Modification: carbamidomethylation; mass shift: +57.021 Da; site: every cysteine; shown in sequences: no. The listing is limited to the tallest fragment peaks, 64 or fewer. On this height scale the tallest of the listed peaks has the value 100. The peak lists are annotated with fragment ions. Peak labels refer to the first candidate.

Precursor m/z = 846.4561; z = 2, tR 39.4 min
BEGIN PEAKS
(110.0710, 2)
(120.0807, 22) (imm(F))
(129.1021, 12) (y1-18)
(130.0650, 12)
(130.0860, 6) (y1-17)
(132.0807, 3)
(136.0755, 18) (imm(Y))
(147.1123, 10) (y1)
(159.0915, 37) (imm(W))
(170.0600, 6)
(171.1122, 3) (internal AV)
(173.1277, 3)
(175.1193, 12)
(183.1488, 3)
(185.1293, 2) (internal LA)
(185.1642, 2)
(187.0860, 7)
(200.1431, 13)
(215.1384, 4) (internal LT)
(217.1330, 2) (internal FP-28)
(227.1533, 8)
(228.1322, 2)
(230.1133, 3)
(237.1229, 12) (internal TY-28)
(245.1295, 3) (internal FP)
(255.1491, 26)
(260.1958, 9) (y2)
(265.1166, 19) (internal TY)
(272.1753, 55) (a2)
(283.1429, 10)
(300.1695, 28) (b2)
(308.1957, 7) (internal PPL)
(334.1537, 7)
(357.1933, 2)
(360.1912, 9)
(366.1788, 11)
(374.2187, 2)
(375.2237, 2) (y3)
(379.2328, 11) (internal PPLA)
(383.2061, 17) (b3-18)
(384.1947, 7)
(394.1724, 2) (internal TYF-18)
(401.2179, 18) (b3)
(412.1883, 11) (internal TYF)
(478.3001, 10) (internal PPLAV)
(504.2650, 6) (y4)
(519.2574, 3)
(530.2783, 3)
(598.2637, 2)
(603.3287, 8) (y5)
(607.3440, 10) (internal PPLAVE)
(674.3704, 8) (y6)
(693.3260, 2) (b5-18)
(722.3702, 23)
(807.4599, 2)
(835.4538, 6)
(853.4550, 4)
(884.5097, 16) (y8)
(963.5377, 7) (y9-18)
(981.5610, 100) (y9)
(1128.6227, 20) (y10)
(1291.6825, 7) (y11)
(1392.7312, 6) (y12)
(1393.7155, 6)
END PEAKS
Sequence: WLTYFPPLAVEDLK
Estimated confidence: 99%
Modifications: none
Calculated monoisotopic mass: 1690.8970 Da
Precursor error: +0.4 ppm
Bond coverage: 11 of 13
Measured neutral mass: 1690.898 Da
Residues whose order the peaks leave open: W1-L2, P7-L8

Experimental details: Protease used: trypsin. Data were collected on Q Exactive.